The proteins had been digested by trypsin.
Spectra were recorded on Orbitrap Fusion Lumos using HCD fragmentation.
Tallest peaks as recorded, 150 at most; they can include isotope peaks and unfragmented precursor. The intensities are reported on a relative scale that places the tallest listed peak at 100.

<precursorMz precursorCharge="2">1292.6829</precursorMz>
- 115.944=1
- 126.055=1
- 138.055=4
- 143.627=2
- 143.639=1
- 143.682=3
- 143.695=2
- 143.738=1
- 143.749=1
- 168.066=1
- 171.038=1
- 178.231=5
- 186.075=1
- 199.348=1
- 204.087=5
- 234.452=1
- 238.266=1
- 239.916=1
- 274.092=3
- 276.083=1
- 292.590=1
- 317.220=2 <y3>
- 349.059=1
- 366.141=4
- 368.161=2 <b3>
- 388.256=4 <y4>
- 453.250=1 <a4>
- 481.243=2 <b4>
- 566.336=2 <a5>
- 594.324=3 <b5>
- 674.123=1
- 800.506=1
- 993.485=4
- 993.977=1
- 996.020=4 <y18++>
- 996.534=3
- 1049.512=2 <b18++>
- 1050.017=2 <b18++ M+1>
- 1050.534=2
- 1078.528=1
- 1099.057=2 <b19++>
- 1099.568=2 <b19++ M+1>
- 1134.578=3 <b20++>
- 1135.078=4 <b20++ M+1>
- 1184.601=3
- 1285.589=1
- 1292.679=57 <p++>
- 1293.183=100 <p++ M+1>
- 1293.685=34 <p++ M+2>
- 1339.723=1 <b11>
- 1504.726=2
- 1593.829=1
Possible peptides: {"YGFLLPESYIRPTC[Carbamidomethyl]SEALVAVAK": "probable"}
Explained intensity: 78%
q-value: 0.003
Neutral mass: 2583.351 Da
Residues the ladder does not order: Y1-F3, P6-R11, P12-L18, V21-K23